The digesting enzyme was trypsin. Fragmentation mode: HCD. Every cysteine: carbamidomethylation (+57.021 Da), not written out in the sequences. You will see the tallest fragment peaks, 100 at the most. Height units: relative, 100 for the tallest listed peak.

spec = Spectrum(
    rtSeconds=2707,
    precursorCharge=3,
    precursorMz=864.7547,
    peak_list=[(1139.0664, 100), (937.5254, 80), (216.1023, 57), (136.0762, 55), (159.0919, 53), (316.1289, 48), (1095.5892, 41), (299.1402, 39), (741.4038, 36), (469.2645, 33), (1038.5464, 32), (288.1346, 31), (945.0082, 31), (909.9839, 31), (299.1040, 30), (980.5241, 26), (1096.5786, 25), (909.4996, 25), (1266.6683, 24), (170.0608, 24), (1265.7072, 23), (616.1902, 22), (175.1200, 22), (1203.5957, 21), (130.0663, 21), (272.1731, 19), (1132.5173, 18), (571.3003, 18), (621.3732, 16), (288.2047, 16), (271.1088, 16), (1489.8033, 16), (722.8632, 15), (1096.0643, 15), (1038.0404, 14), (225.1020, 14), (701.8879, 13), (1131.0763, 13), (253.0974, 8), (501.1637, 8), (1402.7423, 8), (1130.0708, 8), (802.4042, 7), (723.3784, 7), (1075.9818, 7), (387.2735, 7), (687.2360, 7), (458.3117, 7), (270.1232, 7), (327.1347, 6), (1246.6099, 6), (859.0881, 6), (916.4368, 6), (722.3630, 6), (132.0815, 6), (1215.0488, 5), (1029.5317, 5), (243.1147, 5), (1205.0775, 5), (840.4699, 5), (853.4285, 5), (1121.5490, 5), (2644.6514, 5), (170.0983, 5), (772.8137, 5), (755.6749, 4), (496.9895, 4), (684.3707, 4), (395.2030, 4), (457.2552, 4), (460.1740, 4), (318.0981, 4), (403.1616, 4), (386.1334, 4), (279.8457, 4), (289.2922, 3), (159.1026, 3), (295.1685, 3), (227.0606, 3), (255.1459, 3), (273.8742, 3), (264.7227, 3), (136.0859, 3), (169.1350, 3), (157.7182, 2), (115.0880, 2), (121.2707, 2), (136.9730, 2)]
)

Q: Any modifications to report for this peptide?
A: The answer is no.

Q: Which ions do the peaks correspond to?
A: 175.1200 is y1 +R, 272.1731 is y2 +P, 457.2552 is y4 +GQ, 571.3003 is y5 +N, 684.3707 is y6 +L, 741.4038 is y7 +G, 840.4699 is y8 +V, 937.5254 is y9 +P, 469.2645 is y9 2+, 1095.5892 is y11 +GT, 1265.7072 is y13 +GL, 1402.7423 is y14 +H, 701.8879 is y14 2+, 1489.8033 is y15 +S, 909.4996 is y18 2+ +SQI, 945.0082 is y19 2+ +A, 980.5241 is y20 2+ +A, 1038.0404 is y21 2+ +D, 1139.0664 is y23 2+ +SD, 1203.5957 is y24 2+ +E, 316.1289 is b2 +WE, 403.1616 is b3 +S, 255.1459 is y2-NH3, 1029.5317 is y21-NH3 2+, 1130.0708 is y23-H2O 2+, 288.1346 is a2, 859.0881 is precursor-NH3 3+, 395.2030 is internal ISHG, 159.0919 is immonium W, 1038.5464 is y21 2+ isotope

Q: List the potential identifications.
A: WESDDAASQISHGLGTPVGLNGQPR - 0.99

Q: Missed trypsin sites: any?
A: No missed sites.